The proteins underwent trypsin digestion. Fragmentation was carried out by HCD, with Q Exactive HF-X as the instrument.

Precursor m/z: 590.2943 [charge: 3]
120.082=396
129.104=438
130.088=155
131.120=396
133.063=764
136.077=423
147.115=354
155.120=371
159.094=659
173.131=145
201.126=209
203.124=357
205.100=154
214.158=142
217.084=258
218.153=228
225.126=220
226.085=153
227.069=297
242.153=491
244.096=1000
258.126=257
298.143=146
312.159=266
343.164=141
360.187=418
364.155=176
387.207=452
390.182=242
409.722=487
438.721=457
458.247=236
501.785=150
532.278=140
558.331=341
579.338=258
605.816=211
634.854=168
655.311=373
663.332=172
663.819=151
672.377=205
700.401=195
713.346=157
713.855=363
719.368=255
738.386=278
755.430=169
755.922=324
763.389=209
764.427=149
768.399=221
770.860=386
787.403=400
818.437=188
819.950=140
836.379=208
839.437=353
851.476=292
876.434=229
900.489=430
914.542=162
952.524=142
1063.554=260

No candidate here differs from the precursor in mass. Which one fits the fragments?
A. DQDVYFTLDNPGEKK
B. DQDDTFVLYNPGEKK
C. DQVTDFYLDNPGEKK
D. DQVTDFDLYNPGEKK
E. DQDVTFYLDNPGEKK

C, i.e. DQVTDFYLDNPGEKK. Matching b and y ions: 7 for A, 5 for B, 13 for C, 11 for D and 10 for E.

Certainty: confident
Marked peaks:
mz,ion
147.115,y1
558.331,y5
672.377,y6
787.403,y7
900.489,y8
1063.554,y9
532.278,y9^2
605.816,y10^2
663.332,y11^2
713.855,y12^2
763.389,y13^2
244.096,b2
343.164,b3
129.104,y1-18
130.088,y1-17
226.085,b2-18
227.069,b2-17
364.155,internal TDF
120.082,F immonium
136.077,Y immonium
Probable second peptide in the scan: HRPDVNVLAITYSER (3+), giving y5 655.311, b6 719.368, y6 768.399, b7 818.437, y7 839.437, y8 952.524